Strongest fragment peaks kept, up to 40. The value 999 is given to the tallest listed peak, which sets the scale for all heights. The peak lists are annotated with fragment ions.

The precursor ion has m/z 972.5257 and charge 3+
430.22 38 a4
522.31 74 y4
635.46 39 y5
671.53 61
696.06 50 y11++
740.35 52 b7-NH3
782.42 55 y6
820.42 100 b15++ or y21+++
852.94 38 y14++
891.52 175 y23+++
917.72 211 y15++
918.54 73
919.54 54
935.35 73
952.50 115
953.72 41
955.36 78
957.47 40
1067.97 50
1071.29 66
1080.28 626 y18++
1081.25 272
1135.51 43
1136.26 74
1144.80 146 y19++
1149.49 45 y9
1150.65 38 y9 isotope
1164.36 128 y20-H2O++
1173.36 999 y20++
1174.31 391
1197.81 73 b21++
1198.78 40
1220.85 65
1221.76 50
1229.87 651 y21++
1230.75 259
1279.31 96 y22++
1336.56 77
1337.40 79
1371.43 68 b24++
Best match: IMNVIGEPIDEKGELKTEHFLPIHR (90%)
Molecular formula: C131H211N35O38S; Theoretical neutral mass: 2914.5375 Da; Precursor mass error: +6.1 ppm; Intensity explained: 65%; Bonds covered: 14 of 24; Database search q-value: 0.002; Taxon: Pisum sativum; Stretches of unproven order: I1-M2, P8-D10, K12-E14, L15-K16, T17-H19, P22-H24

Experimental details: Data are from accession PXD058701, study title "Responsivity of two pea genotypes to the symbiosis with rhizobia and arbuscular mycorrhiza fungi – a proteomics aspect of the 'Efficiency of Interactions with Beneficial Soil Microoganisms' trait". The sample originates from Lathyrus oleraceus. Sample details: strain: k-8274 (cv. Vendevil, highly responsive); material: root; treatment: Rhizobium leguminosarum bv. viciae RCAM 1026 + arbuscular mycorrhizal fungi; time: 4 weeks growth; medium: non-sterile soil. The peptides result from digestion with trypsin. Measured on LTQ Orbitrap (CID). Low-resolution MS/MS; allow 0.5 m/z on fragment masses.